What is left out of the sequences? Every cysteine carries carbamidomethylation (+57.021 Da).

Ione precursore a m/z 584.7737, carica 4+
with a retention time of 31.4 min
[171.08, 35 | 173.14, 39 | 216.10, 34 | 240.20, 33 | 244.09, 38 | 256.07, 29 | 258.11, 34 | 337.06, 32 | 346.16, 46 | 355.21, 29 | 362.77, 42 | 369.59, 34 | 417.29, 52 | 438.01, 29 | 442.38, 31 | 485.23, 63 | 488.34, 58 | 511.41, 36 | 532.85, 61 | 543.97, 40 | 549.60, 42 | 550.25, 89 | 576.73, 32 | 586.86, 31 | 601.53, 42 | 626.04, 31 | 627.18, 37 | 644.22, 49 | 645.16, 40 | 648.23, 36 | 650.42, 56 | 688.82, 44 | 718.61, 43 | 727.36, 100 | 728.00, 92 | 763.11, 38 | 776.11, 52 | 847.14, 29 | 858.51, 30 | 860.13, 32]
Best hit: NTAGGDQPAAPGTVGAMNAAGHDQK (0.90)
Mods: none
Chemical formula: C94H150N32O36S
Matched intensity: 23%
Bond coverage: 7 of 24
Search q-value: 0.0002
Neutral mass: 2335.066 Da
Marked peaks: 216.10 b2 | 532.85 y17 3+ | 644.22 b7 | 648.23 b15 2+ | 650.42 y13 2+ | 727.36 y15 2+ | 763.11 y16 2+ | 847.14 y18 2+

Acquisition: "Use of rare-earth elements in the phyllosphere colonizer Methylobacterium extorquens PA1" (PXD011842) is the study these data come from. Sampled organism(s): Methylorubrum extorquens PA1. Experimental condition: strain: PA1; material: bacterial cells; setting: in planta (Arabidopsis thaliana phyllosphere). Digestion protease: trypsin. Precursors were fragmented using HCD; instrument: Orbitrap Fusion. Low-resolution MS/MS; allow 0.5 m/z on fragment masses.